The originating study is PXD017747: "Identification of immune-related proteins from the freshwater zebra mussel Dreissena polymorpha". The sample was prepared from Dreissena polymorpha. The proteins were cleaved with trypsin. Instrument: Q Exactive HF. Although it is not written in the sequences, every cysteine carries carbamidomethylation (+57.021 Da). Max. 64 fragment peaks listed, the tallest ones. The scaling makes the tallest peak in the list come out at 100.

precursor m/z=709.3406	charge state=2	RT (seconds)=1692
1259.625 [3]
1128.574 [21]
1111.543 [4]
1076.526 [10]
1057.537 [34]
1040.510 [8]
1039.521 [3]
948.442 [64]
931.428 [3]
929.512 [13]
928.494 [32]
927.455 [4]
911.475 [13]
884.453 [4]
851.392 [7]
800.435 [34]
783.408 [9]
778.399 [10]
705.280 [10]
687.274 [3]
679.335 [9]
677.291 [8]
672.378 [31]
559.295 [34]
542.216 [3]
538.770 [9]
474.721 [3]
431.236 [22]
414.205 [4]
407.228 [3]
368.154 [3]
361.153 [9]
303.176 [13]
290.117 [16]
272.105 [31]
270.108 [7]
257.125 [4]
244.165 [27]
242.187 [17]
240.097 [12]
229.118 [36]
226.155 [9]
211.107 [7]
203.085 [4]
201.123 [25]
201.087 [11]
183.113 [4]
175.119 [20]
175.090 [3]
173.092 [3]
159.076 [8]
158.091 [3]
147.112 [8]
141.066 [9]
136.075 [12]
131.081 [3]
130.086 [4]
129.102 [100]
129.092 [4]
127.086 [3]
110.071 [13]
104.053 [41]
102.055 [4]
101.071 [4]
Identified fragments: [(175.119, "y(1)+"), (303.176, "y(2)+"), (431.236, "y(3)+"), (559.295, "y(4)+"), (672.378, "y(5)+"), (800.435, "y(6)+"), (928.494, "y(7)+"), (1057.537, "y(8)+"), (1128.574, "y(9)+"), (1259.625, "y(10)+"), (159.076, "b(2)+"), (290.117, "b(3)+"), (361.153, "b(4)+"), (158.091, "y(1)-NH3+"), (414.205, "y(3)-NH3+"), (783.408, "y(6)-NH3+"), (911.475, "y(7)-NH3+"), (1039.521, "y(8)-H2O+"), (1040.510, "y(8)-NH3+"), (1111.543, "y(9)-NH3+"), (141.066, "b(2)-H2O+"), (272.105, "b(3)-H2O+"), (131.081, "a(2)+"), (173.092, "int(AE-CO)"), (175.090, "int(MA-CO)"), (201.087, "int(AE)"), (203.085, "int(MA)"), (257.125, "int(QQ)"), (101.071, "imm(Q)"), (102.055, "imm(E)"), (104.053, "imm(M)")]
Candidate peptides:
1. ASMAEQQLQQQR (strong, 90%)
Theoretical neutral mass: 1416.6780 Da
Matched intensity: 49%
Bonds covered: 10 of 11
Organism: Dreissena polymorpha
Precursor neutral mass: 1416.667 Da
Stretches of unproven order: A1-S2